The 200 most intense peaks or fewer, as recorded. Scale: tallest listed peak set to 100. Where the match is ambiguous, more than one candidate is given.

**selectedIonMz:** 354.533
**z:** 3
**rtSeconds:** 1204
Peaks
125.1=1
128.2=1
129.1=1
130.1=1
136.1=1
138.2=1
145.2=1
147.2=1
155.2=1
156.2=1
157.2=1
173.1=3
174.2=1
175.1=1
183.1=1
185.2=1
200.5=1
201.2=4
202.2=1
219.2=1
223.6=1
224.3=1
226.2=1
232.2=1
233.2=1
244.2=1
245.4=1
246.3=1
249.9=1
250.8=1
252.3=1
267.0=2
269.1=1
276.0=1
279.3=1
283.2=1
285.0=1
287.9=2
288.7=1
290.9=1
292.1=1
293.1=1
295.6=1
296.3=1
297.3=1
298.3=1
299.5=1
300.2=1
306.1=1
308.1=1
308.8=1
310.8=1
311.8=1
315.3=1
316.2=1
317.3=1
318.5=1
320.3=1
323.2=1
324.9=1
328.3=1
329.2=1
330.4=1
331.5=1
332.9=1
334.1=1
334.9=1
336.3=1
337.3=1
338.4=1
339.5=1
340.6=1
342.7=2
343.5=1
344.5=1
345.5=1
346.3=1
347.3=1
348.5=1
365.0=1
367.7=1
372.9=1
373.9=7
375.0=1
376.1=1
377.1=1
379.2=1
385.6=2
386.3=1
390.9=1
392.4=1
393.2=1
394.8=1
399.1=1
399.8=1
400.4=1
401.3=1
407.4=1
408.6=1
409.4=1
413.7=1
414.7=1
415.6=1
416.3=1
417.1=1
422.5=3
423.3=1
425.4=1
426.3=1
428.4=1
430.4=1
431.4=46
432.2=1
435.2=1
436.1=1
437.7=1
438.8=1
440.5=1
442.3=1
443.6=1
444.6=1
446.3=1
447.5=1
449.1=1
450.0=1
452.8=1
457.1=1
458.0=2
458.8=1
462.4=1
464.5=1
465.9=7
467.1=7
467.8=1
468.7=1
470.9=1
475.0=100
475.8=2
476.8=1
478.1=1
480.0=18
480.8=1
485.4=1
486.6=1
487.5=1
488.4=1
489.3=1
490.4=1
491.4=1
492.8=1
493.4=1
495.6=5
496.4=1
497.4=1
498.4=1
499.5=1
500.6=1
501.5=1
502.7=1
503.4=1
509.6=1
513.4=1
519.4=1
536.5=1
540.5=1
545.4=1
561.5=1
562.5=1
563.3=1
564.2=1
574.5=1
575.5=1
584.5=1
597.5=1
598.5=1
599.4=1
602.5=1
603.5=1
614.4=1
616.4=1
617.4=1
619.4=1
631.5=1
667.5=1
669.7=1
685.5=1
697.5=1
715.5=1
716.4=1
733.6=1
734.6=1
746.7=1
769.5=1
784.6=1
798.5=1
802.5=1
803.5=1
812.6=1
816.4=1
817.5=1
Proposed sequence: LSN[+0.9840]GDKVTVK (prob. 95%)
Monoisotopic mass: 1060.5764 Da
Bonds covered: 3 of 9
Protein's organism: Butyrivibrio fibrisolvens
Measured neutral mass: 1060.577 Da
Assignments:
173.1  a2
201.2  b2
373.9  y7++
431.4  y8++
465.9  y9-H2O++
475.0  y9++

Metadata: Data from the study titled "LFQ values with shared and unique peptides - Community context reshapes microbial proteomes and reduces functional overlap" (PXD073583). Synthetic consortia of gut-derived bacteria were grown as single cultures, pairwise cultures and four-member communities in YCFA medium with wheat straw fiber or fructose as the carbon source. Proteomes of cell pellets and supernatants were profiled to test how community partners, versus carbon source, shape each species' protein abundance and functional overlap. Proteolysis: trypsin. Fragmented by CID. The fragment scans are low resolution (about ±0.5 m/z).